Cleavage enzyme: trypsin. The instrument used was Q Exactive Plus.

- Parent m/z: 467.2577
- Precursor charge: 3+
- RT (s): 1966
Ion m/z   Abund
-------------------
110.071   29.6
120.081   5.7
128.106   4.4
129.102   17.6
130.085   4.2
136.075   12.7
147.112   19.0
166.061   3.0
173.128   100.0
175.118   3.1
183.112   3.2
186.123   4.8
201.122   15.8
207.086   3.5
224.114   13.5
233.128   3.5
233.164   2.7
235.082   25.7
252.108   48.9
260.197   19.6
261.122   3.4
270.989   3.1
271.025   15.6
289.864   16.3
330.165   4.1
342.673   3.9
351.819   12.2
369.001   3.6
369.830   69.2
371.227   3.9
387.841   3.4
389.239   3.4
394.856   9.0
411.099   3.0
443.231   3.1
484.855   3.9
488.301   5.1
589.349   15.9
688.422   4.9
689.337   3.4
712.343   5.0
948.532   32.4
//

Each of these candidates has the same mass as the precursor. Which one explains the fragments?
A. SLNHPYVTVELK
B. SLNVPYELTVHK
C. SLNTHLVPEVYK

A
b and y ions matched in the spectrum: 9 for A, 2 for B and 2 for C.

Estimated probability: 99%
Fragment annotation:
- y1+, 147.112
- y2+, 260.197
- y3+, 389.239
- y4+, 488.301
- y5+, 589.349
- y6+, 688.422
- y8+, 948.532
- b2+, 201.122
- b6+, 712.343
- y1-H2O+, 129.102
- y1-NH3+, 130.085
- y3-H2O+, 371.227
- b2-H2O+, 183.112
- a2+, 173.128
- int NH-CO, 224.114
- int PY-CO, 233.128
- int NH, 252.108
- int PY, 261.122
- int TVE, 330.165
- imm(H), 110.071
- imm(Y), 136.075